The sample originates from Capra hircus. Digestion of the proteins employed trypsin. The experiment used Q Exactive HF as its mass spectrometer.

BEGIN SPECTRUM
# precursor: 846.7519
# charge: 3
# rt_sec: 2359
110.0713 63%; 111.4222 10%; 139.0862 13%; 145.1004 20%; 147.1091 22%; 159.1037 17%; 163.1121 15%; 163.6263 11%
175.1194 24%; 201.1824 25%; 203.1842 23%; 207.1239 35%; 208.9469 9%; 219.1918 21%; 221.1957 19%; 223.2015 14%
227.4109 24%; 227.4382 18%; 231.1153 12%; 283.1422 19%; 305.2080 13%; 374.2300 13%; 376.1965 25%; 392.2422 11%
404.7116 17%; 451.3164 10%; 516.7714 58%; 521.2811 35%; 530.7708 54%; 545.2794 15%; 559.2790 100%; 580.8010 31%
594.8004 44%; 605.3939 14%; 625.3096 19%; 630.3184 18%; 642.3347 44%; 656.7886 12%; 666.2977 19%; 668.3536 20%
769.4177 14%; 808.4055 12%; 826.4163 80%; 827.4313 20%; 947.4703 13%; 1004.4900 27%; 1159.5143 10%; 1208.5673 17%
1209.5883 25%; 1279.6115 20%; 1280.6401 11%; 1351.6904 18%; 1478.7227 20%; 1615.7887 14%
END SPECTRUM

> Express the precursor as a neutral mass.
Subtract 1.00728 from the m/z and multiply the result by 3: 2537.234 Da.

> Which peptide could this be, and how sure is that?
1. [+304.2054]-SEFTGPHGAAAGFGSAFPGQQGR: near certain, 99%

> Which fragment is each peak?
| m/z | ion |
|---|---|
| 110.0713 | immonium H |
| 175.1194 | y1 |
| 283.1422 | internal PGQ |
| 392.2422 | b1 |
| 521.2811 | b2 |
| 530.7708 | b7^2+ |
| 545.2794 | y5 |
| 559.2790 | b8^2+ |
| 594.8004 | b9^2+ |
| 625.3096 | y6-NH3 |
| 630.3184 | b10^2+ |
| 642.3347 | y6 |
| 668.3536 | b3 |
| 769.4177 | b4 |
| 808.4055 | y17^2+ |
| 826.4163 | b5 |
| 947.4703 | y9 |
| 1004.4900 | y10 |
| 1208.5673 | y12 |
| 1279.6115 | y13 |
| 1478.7227 | y16 |
| 1615.7887 | y17 |

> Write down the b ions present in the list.
b1, b2, b3, b4, b5, b7, b8, b9 and b10.

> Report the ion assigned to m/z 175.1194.
m/z 175.1194 is y1: the last residue (R), charge 1+.

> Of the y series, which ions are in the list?
y1, y5, y6, y9, y10, y12, y13, y16 and y17.

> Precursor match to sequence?
With a calculated m/z of 846.7524, the error comes to -0.6 ppm.